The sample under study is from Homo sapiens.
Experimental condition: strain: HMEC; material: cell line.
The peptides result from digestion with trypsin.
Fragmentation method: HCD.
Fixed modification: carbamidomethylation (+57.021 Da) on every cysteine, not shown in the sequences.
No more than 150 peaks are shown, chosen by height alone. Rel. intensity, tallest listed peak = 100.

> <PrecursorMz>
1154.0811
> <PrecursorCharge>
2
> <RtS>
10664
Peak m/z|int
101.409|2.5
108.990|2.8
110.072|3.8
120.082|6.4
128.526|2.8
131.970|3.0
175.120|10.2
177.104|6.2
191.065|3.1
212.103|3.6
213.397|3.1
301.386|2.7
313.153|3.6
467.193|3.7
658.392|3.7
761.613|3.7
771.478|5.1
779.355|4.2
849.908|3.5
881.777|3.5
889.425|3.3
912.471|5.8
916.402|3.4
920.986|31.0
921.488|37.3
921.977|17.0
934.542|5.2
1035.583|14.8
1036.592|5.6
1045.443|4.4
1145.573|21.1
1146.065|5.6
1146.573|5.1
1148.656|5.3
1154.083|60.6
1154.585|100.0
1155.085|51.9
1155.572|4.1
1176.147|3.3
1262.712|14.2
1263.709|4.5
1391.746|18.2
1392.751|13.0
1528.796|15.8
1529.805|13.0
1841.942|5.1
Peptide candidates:
1. GFFDPNTHENLTYLQLLER - 75%
2. GFFDPNTHENLTYLQLLQ[Deamidated]R - 10%
Peak annotations for the first candidate: 110.07 is immonium H, 120.08 is immonium F, 175.12 is y(1), 177.10 is a(2), 212.10 is int(PN), 313.15 is int(PNT), 467.19 is b(4), 658.39 is y(5), 771.48 is y(6), 779.36 is b(7), 889.43 is b(15)(2+), 912.47 is y(15)-NH3(2+), 916.40 is b(8), 920.99 is y(15)(2+), 921.49 is y(15)(2+) M+1, 934.54 is y(7), 1035.58 is y(8), 1036.59 is y(8) M+1, 1045.44 is b(9), 1145.57 is precursor-NH3(2+), 1146.07 is precursor-NH3(2+) M+1, 1146.57 is precursor-NH3(2+) M+2, 1148.66 is y(9), 1154.08 is precursor(2+), 1154.59 is precursor(2+) M+1, 1155.09 is precursor(2+) M+2, 1262.71 is y(10), 1263.71 is y(10) M+1, 1391.75 is y(11), 1392.75 is y(11) M+1, 1528.80 is y(12), 1529.81 is y(12) M+1